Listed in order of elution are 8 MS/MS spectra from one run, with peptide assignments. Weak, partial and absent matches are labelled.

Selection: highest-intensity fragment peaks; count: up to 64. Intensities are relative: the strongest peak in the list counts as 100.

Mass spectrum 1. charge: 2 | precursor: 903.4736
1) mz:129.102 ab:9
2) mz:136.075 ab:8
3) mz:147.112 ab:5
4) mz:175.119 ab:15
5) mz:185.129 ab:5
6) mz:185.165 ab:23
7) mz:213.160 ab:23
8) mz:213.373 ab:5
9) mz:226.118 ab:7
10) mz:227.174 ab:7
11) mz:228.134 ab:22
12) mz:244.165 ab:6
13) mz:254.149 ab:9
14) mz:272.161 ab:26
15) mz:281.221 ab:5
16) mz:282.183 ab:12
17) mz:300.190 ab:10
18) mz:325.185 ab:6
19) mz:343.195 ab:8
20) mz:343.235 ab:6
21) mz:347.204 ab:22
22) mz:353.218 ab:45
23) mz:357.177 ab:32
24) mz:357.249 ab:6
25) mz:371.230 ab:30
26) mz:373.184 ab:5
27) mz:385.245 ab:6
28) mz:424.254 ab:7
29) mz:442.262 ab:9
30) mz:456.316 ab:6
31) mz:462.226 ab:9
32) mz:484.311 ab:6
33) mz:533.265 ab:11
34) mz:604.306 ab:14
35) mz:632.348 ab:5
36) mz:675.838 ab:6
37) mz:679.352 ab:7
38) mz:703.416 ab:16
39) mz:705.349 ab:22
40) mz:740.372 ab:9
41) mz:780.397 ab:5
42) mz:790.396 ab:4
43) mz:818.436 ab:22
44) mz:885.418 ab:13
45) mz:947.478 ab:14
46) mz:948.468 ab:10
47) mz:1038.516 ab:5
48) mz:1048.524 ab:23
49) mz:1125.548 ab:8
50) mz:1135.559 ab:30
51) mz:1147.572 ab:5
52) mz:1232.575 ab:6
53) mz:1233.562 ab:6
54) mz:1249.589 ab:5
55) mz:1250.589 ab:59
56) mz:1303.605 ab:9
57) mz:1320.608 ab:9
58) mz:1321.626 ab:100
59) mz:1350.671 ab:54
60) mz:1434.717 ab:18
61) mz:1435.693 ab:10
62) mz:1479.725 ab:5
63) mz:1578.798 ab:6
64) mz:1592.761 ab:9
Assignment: VLSAIAN(+0.98)STELTAADATR at M+1
Reliability: high
Modified residues: deamidation on N7
Bond coverage: 15 of 17
Ion assignments: 175.119 = y1, 185.129 = int. AI, 185.165 = a2, 213.160 = b2, 254.149 = int. LSA-H2O, 272.161 = int. LSA, 282.183 = b3-H2O, 300.190 = b3, 343.195 = int. SAIA, 343.235 = a4, 347.204 = y3, 353.218 = b4-H2O, 371.230 = b4, 385.245 = int. LSAI, 456.316 = a5, 462.226 = y4, 484.311 = b5, 533.265 = y5, 604.306 = y6, 705.349 = y7, 740.372 = b8-NH3, 818.436 = y8, 947.478 = y9, 1048.524 = y10, 1135.559 = y11, 1232.575 = y12-H2O, 1233.562 = y12-NH3, 1250.589 = y12, 1303.605 = y13-H2O, 1321.626 = y13, 1434.717 = y14, 1592.761 = y16

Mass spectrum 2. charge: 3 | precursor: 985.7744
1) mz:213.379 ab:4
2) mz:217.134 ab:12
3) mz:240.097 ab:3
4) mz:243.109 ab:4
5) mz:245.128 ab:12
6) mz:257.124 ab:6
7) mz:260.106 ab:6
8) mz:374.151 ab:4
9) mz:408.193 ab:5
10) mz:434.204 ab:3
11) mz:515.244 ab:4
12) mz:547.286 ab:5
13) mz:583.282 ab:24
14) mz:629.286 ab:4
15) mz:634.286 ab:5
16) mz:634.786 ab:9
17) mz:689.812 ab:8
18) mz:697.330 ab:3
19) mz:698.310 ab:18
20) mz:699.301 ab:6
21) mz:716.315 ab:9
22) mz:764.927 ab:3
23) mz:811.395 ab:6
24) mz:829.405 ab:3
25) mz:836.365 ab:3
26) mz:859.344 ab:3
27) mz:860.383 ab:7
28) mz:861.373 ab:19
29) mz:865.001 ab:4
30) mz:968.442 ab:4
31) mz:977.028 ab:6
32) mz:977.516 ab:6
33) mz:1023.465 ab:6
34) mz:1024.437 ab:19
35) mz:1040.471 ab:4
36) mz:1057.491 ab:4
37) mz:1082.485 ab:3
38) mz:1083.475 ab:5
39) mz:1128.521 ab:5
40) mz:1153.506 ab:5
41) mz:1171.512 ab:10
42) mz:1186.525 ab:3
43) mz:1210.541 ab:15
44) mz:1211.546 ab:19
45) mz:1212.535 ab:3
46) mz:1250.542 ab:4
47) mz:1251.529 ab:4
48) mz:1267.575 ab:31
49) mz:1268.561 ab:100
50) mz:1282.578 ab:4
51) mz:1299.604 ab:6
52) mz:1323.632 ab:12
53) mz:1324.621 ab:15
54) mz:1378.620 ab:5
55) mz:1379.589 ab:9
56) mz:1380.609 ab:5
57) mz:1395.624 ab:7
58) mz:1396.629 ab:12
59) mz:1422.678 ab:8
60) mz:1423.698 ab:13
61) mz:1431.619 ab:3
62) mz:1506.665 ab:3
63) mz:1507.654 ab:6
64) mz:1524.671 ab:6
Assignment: IGSGAENSINNAGNMQQPFYYN(+0.98)GSTYR at M+1
Reliability: high
Modified residues: deamidation on N22
Bond coverage: 15 of 26
Ion assignments: 217.134 = int. PF-CO, 243.109 = int. NAG, 245.128 = int. PF, 257.124 = int. QQ, 260.106 = int. MQ, 374.151 = int. NMQ, 408.193 = int. PFY, 515.244 = b6, 583.282 = y5, 629.286 = b7, 634.786 = y10^2, 689.812 = y11-H2O^2, 698.310 = y6, 699.301 = b8-NH3, 716.315 = b8, 811.395 = b9-H2O, 829.405 = b9, 861.373 = y7, 1024.437 = y8, 1040.471 = b11-NH3, 1057.491 = b11, 1128.521 = b12, 1153.506 = y9-H2O, 1171.512 = y9, 1211.546 = y21-H2O^2, 1250.542 = y10-H2O, 1251.529 = y10-NH3, 1268.561 = y10, 1282.578 = b14-NH3, 1299.604 = b14, 1378.620 = y11-H2O, 1379.589 = y11-NH3, 1396.629 = y11, 1506.665 = y12-H2O, 1507.654 = y12-NH3, 1524.671 = y12

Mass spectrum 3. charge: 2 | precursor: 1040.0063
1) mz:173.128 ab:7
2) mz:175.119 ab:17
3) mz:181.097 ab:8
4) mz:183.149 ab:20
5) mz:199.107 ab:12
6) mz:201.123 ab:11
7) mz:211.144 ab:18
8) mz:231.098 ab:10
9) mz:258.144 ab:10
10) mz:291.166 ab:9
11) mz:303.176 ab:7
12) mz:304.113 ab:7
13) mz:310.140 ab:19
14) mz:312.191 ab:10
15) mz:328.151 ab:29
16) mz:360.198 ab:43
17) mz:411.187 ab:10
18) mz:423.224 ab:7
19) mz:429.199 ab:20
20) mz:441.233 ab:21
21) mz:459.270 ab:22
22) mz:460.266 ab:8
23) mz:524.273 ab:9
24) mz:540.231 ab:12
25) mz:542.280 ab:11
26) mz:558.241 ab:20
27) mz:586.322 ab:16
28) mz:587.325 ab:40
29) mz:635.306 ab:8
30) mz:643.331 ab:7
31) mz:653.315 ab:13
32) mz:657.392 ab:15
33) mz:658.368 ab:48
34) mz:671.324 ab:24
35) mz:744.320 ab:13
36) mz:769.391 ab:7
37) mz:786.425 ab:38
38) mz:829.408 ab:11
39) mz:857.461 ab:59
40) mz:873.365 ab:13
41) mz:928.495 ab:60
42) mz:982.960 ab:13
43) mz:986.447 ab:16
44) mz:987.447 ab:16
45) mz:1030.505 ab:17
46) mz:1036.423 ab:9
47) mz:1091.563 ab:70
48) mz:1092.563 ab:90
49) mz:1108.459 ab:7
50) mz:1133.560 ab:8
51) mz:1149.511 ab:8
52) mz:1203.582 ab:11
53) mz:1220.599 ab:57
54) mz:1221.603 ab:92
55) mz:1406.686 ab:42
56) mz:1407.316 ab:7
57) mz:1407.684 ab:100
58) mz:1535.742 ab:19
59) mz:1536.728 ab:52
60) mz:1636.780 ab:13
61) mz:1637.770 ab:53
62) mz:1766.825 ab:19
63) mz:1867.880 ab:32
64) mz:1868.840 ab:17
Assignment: LPTETEWEYAAQAQVGQR at M+2
Reliability: very high
Modified residues: none
Bond coverage: 16 of 17
Ion assignments: 175.119 = y1, 181.097 = int. PT-H2O, 183.149 = a2, 199.107 = int. PT, 211.144 = b2, 231.098 = int. TE, 303.176 = y2, 310.140 = int. PTE-H2O, 312.191 = b3, 328.151 = int. PTE, 360.198 = y3, 423.224 = b4-H2O, 429.199 = int. PTET, 441.233 = b4, 459.270 = y4, 524.273 = b5-H2O, 542.280 = b5, 558.241 = int. PTETE, 587.325 = y5, 643.331 = a6, 653.315 = b6-H2O, 658.368 = y6, 671.324 = b6, 744.320 = int. PTETEW, 769.391 = y7-NH3, 786.425 = y7, 857.461 = y8, 928.495 = y9, 986.447 = b8, 987.447 = b8 iso1, 1030.505 = prec-NH3^2, 1091.563 = y10, 1092.563 = y10 iso1, 1149.511 = b9, 1203.582 = y11-NH3, 1220.599 = y11, 1221.603 = y11 iso1, 1406.686 = y12, 1407.684 = y12 iso1, 1535.742 = y13, 1636.780 = y14, 1637.770 = y14 iso1

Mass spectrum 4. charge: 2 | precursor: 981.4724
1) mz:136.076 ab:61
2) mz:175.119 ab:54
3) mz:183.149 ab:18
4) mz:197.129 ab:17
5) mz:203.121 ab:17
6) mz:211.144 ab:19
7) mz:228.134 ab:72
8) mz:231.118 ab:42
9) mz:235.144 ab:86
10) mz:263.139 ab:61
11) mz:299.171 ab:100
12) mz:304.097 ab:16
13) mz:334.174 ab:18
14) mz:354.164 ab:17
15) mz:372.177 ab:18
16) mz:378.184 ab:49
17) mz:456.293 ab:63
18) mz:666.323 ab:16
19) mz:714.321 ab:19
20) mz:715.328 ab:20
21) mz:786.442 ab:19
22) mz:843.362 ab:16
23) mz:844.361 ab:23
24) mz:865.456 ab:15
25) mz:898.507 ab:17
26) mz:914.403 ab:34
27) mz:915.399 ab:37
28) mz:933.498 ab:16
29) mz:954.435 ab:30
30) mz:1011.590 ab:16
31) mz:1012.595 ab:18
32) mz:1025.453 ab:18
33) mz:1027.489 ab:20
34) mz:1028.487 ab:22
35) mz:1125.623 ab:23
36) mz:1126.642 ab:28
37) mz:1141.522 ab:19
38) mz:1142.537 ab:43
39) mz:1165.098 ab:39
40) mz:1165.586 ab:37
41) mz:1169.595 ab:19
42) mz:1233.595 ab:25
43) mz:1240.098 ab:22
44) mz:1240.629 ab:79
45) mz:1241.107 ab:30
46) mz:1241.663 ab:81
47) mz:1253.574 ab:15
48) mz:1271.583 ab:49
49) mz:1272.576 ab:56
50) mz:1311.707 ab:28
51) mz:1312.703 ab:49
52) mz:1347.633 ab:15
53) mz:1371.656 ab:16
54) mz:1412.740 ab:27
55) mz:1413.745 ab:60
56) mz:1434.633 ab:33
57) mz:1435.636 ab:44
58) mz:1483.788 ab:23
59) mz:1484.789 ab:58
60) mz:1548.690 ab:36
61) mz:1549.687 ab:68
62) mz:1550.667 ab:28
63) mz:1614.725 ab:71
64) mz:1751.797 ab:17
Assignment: LNALNYENLAEYNFDR at M+3
Reliability: very high
Modified residues: none
Bond coverage: 8 of 15
Ion assignments: 136.076 = Y immonium, 175.119 = y1, 228.134 = b2, 299.171 = b3, 714.321 = y5, 715.328 = y5 iso1, 843.362 = y6, 844.361 = y6 iso1, 914.403 = y7, 915.399 = y7 iso1, 1027.489 = y8, 1028.487 = y8 iso1, 1141.522 = y9

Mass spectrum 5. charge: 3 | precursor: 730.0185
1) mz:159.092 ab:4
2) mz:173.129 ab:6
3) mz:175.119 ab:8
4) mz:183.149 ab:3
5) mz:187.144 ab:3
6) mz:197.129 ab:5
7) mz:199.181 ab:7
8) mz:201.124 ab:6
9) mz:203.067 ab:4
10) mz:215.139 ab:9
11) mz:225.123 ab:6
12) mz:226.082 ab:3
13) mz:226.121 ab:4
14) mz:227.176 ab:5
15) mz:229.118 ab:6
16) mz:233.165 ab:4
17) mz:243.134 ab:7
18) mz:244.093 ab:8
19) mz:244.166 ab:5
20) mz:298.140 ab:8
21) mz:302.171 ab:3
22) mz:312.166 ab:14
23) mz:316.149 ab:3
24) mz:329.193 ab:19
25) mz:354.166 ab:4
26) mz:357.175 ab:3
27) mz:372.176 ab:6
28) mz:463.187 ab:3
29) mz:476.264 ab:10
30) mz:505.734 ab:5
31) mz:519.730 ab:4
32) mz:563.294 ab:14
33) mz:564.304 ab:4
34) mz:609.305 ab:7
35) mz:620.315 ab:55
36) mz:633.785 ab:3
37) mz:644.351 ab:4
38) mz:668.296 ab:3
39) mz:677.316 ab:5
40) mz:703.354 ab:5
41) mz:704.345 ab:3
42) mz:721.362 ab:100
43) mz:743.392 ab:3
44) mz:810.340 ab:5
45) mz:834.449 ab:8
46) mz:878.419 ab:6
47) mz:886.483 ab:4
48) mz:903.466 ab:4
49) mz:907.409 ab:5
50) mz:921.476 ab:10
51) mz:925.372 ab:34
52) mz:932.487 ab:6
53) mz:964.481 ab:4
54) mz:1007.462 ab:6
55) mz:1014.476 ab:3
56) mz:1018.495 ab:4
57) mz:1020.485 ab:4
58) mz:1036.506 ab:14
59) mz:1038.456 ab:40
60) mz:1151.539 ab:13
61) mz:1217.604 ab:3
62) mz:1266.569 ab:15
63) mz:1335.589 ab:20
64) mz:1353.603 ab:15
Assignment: MTEREYDLLDSITGSFPGR at M+1
Reliability: very high
Modified residues: none
Bond coverage: 13 of 18
Ion assignments: 173.129 = int. SI-CO, 175.119 = y1, 187.144 = int. IT-CO, 197.129 = int. IT-H2O, 199.181 = int. LL-CO, 201.124 = int. SI, 203.067 = int. DS, 215.139 = int. IT, 227.176 = int. LL, 229.118 = int. DL, 298.140 = int. LDS-H2O, 302.171 = int. SIT, 312.166 = y3-NH3, 316.149 = int. LDS, 329.193 = y3, 463.187 = b7^2, 476.264 = y4, 519.730 = b8^2, 563.294 = y5, 609.305 = y16^3, 620.315 = y6, 633.785 = b10^2, 668.296 = b11-H2O^2, 703.354 = y7-H2O, 704.345 = y7-NH3, 721.362 = y7, 810.340 = b6, 834.449 = y8, 903.466 = y9-H2O, 921.476 = y9, 925.372 = b7, 1018.495 = y10-H2O, 1036.506 = y10, 1038.456 = b8, 1151.539 = b9, 1266.569 = b10, 1335.589 = b11-H2O, 1353.603 = b11

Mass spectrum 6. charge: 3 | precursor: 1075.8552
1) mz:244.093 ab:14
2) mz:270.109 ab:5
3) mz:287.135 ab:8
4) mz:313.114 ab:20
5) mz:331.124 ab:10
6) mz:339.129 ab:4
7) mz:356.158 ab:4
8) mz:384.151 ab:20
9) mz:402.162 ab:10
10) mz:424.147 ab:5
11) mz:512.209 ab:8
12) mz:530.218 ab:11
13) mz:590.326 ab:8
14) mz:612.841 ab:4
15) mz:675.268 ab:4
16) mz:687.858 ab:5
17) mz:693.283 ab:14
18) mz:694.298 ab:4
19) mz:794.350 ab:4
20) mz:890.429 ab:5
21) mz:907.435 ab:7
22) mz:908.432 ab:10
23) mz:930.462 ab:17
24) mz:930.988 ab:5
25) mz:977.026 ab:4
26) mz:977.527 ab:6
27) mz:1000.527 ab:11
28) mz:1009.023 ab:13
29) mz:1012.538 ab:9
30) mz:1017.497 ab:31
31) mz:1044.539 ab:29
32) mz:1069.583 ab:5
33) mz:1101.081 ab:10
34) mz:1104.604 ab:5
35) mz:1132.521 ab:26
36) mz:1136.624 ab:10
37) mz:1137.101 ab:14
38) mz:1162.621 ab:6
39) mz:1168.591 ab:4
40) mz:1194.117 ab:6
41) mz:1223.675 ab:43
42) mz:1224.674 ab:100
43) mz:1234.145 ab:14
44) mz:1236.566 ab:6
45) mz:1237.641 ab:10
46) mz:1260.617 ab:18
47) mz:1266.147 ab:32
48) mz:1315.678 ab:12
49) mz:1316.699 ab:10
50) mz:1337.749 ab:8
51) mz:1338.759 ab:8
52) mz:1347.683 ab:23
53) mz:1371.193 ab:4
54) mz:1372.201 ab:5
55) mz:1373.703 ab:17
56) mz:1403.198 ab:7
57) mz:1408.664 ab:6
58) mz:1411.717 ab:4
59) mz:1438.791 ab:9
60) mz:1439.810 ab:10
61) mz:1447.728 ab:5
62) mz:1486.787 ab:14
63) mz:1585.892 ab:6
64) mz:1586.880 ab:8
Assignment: DGASAQYGSDAIAGVM(+15.99)NIILKDSPNEGSATVR at M+2
Reliability: very high
Modified residues: oxidation on M16
Bond coverage: 18 of 31
Ion assignments: 244.093 = b3, 287.135 = int. SAQ, 313.114 = b4-H2O, 331.124 = b4, 384.151 = b5-H2O, 402.162 = b5, 512.209 = b6-H2O, 530.218 = b6, 590.326 = y6, 675.268 = b7-H2O, 693.283 = b7, 930.462 = y9, 930.988 = y17^2, 977.026 = y19-CH4SO^2, 977.527 = y19-CH4SO^2 iso1, 1009.023 = y19^2, 1012.538 = y20-CH4SO^2, 1017.497 = y10, 1044.539 = y20^2, 1101.081 = y21^2, 1132.521 = y11, 1194.117 = y23^2, 1234.145 = y25-CH4SO^2, 1237.641 = y24^2, 1260.617 = y12, 1266.147 = y25^2, 1315.678 = y26-CH4SO^2, 1347.683 = y26^2, 1373.703 = y13, 1403.198 = y27-NH3^2, 1411.717 = y27^2, 1486.787 = y14

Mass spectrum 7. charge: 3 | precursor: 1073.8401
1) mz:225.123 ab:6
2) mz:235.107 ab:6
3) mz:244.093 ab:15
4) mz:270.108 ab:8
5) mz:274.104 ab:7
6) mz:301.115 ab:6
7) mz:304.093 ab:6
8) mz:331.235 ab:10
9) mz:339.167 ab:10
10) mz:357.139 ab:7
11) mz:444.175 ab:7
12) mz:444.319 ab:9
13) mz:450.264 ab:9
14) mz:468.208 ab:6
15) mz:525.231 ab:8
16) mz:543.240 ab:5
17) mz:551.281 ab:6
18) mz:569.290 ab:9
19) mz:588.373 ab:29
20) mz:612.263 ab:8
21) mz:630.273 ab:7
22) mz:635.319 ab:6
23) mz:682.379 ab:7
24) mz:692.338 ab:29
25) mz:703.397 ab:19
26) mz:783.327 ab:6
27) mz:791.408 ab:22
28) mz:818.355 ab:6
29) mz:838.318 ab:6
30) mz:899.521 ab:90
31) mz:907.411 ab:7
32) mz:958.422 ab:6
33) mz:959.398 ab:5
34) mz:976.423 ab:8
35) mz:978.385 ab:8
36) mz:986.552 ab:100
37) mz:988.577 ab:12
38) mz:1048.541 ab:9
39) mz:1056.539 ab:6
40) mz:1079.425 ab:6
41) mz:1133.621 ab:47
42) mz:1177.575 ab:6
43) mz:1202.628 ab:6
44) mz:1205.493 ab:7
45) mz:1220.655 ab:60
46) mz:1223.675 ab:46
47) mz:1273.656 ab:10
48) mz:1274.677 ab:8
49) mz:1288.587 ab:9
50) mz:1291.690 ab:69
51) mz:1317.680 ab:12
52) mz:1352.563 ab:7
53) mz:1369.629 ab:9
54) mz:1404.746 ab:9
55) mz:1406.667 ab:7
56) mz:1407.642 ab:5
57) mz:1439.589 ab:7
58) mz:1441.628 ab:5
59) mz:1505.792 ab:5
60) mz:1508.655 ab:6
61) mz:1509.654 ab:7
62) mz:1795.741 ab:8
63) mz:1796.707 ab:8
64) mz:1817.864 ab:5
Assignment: EINEGSSTGTNN(+0.98)FSSGETIASFSPVDGSLIAK at M+2
Reliability: low
Other candidates: EINEGSSTGTN(+0.98)NFSSGETIASFSPVDGSLIAK at M+2, very low
Ion assignments (first sequence): 225.123 = b2-H2O, 235.107 = int. FS, 244.093 = int. NE, 274.104 = int. EGS, 301.115 = int. NEG, 331.235 = y3, 339.167 = b3-H2O, 444.319 = y4, 450.264 = y9^2, 468.208 = b4-H2O, 525.231 = b5-H2O, 543.240 = b5, 569.290 = int. PVDGSL, 588.373 = y6, 612.263 = b6-H2O, 630.273 = b6, 703.397 = y7, 818.355 = b8, 899.521 = y9, 959.398 = b10-NH3, 976.423 = b10, 986.552 = y10, 1133.621 = y11, 1205.493 = b12, 1220.655 = y12, 1291.690 = y13, 1352.563 = b13, 1439.589 = b14, 1795.741 = b18-H2O, 1796.707 = b18-NH3

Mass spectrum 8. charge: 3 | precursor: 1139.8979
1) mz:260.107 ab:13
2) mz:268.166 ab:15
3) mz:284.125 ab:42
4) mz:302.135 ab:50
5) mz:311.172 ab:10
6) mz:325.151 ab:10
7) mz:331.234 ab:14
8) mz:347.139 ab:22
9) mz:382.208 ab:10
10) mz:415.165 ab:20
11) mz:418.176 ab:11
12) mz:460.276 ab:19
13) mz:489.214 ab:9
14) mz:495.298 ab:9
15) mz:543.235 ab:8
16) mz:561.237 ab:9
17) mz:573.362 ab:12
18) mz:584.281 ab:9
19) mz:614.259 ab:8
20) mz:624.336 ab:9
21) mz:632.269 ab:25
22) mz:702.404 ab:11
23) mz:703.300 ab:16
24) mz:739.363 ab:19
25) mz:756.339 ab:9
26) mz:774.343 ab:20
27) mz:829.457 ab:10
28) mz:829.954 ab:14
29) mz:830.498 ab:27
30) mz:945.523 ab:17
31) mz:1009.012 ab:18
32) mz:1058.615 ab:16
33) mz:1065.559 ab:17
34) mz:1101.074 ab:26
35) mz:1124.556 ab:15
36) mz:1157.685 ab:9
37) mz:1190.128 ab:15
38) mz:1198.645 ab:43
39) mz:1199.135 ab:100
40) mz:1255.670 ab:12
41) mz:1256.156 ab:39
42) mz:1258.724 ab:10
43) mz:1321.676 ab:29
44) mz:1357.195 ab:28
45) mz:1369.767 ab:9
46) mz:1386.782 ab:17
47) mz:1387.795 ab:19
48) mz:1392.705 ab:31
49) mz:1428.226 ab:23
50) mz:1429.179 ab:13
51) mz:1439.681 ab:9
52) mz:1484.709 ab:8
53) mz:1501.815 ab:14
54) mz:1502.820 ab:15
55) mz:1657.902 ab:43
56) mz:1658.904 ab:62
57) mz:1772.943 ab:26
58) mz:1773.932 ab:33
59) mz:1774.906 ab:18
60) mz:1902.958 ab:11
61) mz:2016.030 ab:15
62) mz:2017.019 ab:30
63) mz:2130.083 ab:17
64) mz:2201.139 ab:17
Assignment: DVSMQAAAM(+15.99)NPVALN(+0.98)EEGVDQAVIDKEIEIAK at M+2
Reliability: low
Other candidates: DVSMQAAAM(+15.99)N(+0.98)PVALNEEGVDQAVIDKEIEIAK at M+2, very low; DVSMQAAAM(+15.99)NPVALNEEGVDQ(+0.98)AVIDKEIEIAK at M+2, very low
Ion assignments (first sequence): 268.166 = int. PVA, 284.125 = b3-H2O, 302.135 = b3, 311.172 = int. NPV, 331.234 = y3, 347.139 = int. SMQ, 382.208 = int. NPVA, 415.165 = b4-H2O, 418.176 = int. SMQA, 460.276 = y4, 561.237 = b5, 573.362 = y5, 614.259 = b6-H2O, 632.269 = b6, 702.404 = y6, 703.300 = b7, 756.339 = b8-H2O, 774.343 = b8, 830.498 = y7, 945.523 = y8, 1058.615 = y9, 1157.685 = y10, 1321.676 = y24^2, 1357.195 = y25^2, 1392.705 = y26^2, 1428.226 = y27^2

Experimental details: The sample originates from Maribacter sp. MAR_2009_72. Experimental condition: strain: MAR_2009_72 (DSM 29384); material: cells; medium: HaHa_100V with 0.3 g/L casamino acids; treatment: galactose; dose: 2 g/L; time: harvest at OD600 0.25. Cleavage enzyme: trypsin. Instrument: Q Exactive HF (fragmentation by HCD).